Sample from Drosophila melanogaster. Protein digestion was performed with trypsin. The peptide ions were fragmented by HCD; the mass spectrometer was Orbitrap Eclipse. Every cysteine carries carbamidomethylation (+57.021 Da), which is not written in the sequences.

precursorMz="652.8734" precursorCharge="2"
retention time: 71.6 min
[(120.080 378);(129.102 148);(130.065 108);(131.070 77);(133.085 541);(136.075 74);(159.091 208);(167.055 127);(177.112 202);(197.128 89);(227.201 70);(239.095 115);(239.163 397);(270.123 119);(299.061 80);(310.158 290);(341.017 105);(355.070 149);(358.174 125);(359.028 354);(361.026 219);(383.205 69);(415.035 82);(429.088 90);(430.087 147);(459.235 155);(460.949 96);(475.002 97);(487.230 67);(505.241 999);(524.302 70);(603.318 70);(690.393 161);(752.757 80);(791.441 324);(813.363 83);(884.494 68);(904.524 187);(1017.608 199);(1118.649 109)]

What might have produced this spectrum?
WTLLTSALLMR - 0.99

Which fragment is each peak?
690.393	y6
791.441	y7
904.524	y8
1017.608	y9
1118.649	y10
270.123	b2-H2O
383.205	b3-H2O
159.091	immonium W

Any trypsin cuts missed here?
None present.

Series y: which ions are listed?
y6, y7, y8, y9 and y10.

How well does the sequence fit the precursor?
The computed m/z is 652.8734; the error is therefore 0.0 ppm.

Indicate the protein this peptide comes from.
Geranylgeranyl transferase type-2 subunit alpha (RabGGTa, Q9VN77), residues 402 to 412.